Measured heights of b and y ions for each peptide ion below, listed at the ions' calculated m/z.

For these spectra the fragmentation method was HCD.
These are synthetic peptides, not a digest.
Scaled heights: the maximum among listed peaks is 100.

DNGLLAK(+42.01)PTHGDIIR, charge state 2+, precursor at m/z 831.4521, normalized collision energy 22
BEGIN PEAKS
175.119 = 6 (y1);
287.099 = 9 (b3);
288.203 = 1 (y2);
400.183 = 17 (b4);
401.287 = 9 (y3);
513.267 = 9 (b5);
539.804 = 5 (y9^2+);
573.336 = 7 (y5);
575.322 = 8 (y10^2+);
584.304 = 11 (b6);
631.864 = 16 (y11^2+);
688.406 = 2 (y12^2+);
710.394 = 2 (y6);
716.917 = 11 (y13^2+);
744.396 = 2 (b14^2+);
754.409 = 20 (b7);
773.939 = 27 (y14^2+);
811.442 = 2 (y7);
908.495 = 100 (y8);
1078.600 = 24 (y9);
1089.569 = 5 (b10);
1149.637 = 30 (y10);
1261.617 = 6 (b12);
1262.722 = 13 (y11);
1487.785 = 4 (b14)
END PEAKS

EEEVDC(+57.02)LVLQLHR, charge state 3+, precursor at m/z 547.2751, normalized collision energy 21
BEGIN PEAKS
175.119 = 2 (y1);
259.092 = 3 (b2);
277.164 = 1 (y4^2+);
312.178 = 2 (y2);
333.706 = 5 (y5^2+);
383.240 = 5 (y6^2+);
425.262 = 2 (y3);
439.782 = 4 (y7^2+);
519.797 = 13 (y8^2+);
553.320 = 3 (y4);
577.311 = 100 (y9^2+);
626.845 = 38 (y10^2+);
666.405 = 5 (y5);
691.366 = 32 (y11^2+);
755.888 = 1 (y12^2+);
765.473 = 2 (y6)
END PEAKS

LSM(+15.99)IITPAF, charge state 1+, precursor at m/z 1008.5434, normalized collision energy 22
BEGIN PEAKS
334.176 = 11 (y3);
348.159 = 9 (b3);
435.224 = 30 (y4);
461.243 = 25 (b4);
548.308 = 4 (y5);
574.327 = 31 (b5);
661.392 = 2 (y6);
675.375 = 100 (b6);
772.427 = 3 (b7);
808.427 = 2 (y7);
843.464 = 14 (b8)
END PEAKS

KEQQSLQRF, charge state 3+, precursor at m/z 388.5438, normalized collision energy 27
BEGIN PEAKS
166.086 = 6 (y1);
257.635 = 4 (b4^2+);
258.145 = 4 (b2);
282.169 = 3 (y4^2+);
301.151 = 3 (b5^2+);
322.187 = 11 (y2);
386.203 = 8 (b3);
450.246 = 100 (y3);
514.262 = 10 (b4);
563.330 = 44 (y4);
601.294 = 13 (b5);
650.362 = 21 (y5)
END PEAKS

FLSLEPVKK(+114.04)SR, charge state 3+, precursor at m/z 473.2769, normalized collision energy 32
BEGIN PEAKS
175.119 = 6 (y1);
261.160 = 10 (b2);
262.151 = 5 (y2);
316.696 = 7 (y4^2+);
366.230 = 3 (y5^2+);
414.756 = 83 (y6^2+);
479.277 = 12 (y7^2+);
504.289 = 16 (y3);
535.819 = 8 (y8^2+);
579.336 = 100 (y9^2+);
632.384 = 24 (y4);
635.878 = 25 (y10^2+);
731.452 = 12 (y5);
828.505 = 93 (y6);
957.548 = 20 (y7);
1070.632 = 3 (y8)
END PEAKS

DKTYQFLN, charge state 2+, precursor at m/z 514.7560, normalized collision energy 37
BEGIN PEAKS
133.061 = 100 (y1);
244.129 = 15 (b2);
246.145 = 14 (y2);
318.653 = 4 (b5^2+);
345.177 = 9 (b3);
508.240 = 8 (b4);
636.299 = 15 (b5);
783.367 = 13 (b6);
896.451 = 2 (b7)
END PEAKS